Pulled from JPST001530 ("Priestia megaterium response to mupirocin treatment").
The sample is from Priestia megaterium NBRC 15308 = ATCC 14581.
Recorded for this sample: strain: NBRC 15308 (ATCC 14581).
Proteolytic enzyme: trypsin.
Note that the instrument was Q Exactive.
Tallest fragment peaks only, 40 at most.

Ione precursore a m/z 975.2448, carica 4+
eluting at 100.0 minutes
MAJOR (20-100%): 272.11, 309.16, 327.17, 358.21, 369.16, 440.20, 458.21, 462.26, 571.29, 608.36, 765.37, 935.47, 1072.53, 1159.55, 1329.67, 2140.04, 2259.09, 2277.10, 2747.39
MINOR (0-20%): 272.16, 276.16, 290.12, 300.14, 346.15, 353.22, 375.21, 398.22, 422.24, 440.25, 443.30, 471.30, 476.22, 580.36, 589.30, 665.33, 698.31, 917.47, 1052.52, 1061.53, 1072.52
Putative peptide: SVMSAIVFSGATPIFIHPEIDENLGISHGITSDSVEK
Match confidence: 0.90
Mods: none; Molecular formula: C173H273N43O57S; Calculated monoisotopic mass: 3896.9506 Da; Explained intensity: 76%; Bonds covered: 12 of 36; Order taken from the database: S1-A5, V7-T12, P13-I16, P18-L24, G25-I26, G29-I30, T31-D33, S34-V35, E36-K37
Peak assignments:
276.16,y2
462.26,y4
765.37,y7
935.47,y9
1072.52,y10
1159.55,y11
1329.67,y13
665.33,y13++
2140.04,y20
2277.10,y21
2747.39,y25
476.22,b5
589.30,b6
917.47,y9-H2O
2259.09,y21-H2O
300.14,b3-H2O
458.21,b5-H2O
571.29,b6-H2O
272.11,internal-MSA-H2O
272.16,internal-SAI
290.12,internal-MSA
327.17,internal-GATP
358.21,internal-PIF
398.22,internal-FIH
471.30,internal-PIFI
608.36,internal-PIFIH